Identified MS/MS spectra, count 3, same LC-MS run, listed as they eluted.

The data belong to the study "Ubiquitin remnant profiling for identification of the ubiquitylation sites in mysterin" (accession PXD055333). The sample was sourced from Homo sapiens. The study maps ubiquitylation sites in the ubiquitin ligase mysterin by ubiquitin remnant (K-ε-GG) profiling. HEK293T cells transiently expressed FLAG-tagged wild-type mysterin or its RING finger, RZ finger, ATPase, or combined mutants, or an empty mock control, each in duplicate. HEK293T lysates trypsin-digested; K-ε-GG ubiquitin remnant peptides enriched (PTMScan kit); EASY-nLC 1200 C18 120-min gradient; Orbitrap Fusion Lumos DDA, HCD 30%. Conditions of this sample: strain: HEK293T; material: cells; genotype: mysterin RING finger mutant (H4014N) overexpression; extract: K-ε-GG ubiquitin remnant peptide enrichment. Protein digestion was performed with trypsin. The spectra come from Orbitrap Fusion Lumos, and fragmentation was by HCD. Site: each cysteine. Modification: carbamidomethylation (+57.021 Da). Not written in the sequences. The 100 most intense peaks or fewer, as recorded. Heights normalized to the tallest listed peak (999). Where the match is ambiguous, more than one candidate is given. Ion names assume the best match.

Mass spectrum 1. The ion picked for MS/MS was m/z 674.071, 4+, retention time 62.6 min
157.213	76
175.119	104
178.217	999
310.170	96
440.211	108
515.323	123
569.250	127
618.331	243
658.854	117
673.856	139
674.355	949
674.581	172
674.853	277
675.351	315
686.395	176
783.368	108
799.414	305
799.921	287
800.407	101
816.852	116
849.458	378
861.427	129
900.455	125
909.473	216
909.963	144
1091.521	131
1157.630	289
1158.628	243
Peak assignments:
175.12 → y1
515.32 → y4
1157.63 → y9
799.41 → y13++
909.47 → y15++
440.21 → b4
569.25 → b5
900.46 → y15-H2O++
799.92 → y13++ isotope
1158.63 → y9 isotope
Sequence: NPEVEFCGYTTTHPSESK[GG]INLR
P(correct): 0.90
Molecular formula: C115H177N33O40S
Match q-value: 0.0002
Species: Homo sapiens
Observed mass: 2692.255 Da

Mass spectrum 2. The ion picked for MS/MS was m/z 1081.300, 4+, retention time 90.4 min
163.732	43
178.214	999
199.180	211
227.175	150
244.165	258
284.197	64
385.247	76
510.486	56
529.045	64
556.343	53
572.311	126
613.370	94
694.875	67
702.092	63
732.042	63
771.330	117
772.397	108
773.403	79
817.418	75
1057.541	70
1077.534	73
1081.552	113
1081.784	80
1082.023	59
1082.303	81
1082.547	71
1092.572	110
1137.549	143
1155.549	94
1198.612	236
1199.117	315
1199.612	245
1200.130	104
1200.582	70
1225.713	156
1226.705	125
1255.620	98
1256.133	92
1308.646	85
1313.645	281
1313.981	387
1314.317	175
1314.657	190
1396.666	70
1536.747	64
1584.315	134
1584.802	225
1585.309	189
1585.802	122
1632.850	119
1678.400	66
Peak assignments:
244.17 → y2
556.34 → y5
1225.71 → y12
613.37 → y12++
1632.85 → y15
1092.57 → y19++
1198.61 → y21++
1584.32 → y27++
227.18 → b2
284.20 → b3
385.25 → b4
1155.55 → b10
1137.55 → b10-H2O
1255.62 → b21-NH3++
199.18 → a2
771.33 → internal-PTEEQW
772.40 → internal-PSMTK[GG]L
773.40 → internal-PSMTK[GG]L isotope
1199.12 → y21++ isotope
1199.61 → y21++ 2nd isotope
Sequence: LLGTPTEEQWPSMTK[GG]LPDYKPYPM[Oxidation]YPATTSLVNVVPK
P(correct): 0.90
Molecular formula: C198H305N45O59S2
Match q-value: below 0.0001
Species: Homo sapiens
Observed mass: 4321.171 Da

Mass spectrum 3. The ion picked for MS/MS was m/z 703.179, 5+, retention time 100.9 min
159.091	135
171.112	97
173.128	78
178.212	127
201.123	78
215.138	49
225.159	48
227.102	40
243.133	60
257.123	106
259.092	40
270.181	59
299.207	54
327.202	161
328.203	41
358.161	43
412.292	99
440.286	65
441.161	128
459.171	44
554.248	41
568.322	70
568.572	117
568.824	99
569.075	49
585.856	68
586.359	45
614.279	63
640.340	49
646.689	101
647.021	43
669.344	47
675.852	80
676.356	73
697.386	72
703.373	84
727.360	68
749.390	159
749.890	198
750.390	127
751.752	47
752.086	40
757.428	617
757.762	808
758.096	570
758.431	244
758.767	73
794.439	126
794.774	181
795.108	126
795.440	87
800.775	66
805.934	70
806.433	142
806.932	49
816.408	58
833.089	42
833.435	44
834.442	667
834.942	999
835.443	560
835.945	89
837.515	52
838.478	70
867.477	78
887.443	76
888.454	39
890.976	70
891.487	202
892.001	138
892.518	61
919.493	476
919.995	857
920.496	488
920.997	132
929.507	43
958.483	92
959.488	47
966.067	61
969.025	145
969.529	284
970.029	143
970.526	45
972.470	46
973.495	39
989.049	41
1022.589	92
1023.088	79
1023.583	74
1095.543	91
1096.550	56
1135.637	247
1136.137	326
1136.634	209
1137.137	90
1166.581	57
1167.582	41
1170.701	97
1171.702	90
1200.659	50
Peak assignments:
837.52 → y7
1170.70 → y10
585.86 → y10++
1022.59 → y16++
1135.64 → y18++
757.43 → y18+++
257.12 → b3
614.28 → b6
727.36 → b7
1095.54 → b10-H2O
159.09 → Imm-W
586.36 → y10++ isotope
757.76 → y18+++ isotope
758.10 → y18+++ 2nd isotope
758.43 → y18+++ 3rd isotope
1023.09 → y16++ isotope
1023.58 → y16++ 2nd isotope
1096.55 → b10-H2O isotope
1136.14 → y18++ isotope
1136.63 → y18++ 2nd isotope
1137.14 → y18++ 3rd isotope
1171.70 → y10 isotope
Sequence: GAQVEEIWSLEPENFEK[GG]LKPVHGLIFLFK
P(correct): 0.85
Also possible: GAQVEEIWSLEPENFEKLK[GG]PVHGLIFLFK (prob. 0.10)
Molecular formula: C166H251N39O45
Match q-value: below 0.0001
Species: Homo sapiens
Observed mass: 3510.859 Da
Probably mixed in: GLVGIGLFALAHAAFSAAQHR, charge 3, m/z 703.06; its peaks: b2 171.11, b3 270.18, b4 327.20, b5 440.29, y6 669.34, y7 816.41, y8 887.44, y9 958.48, y11 1166.58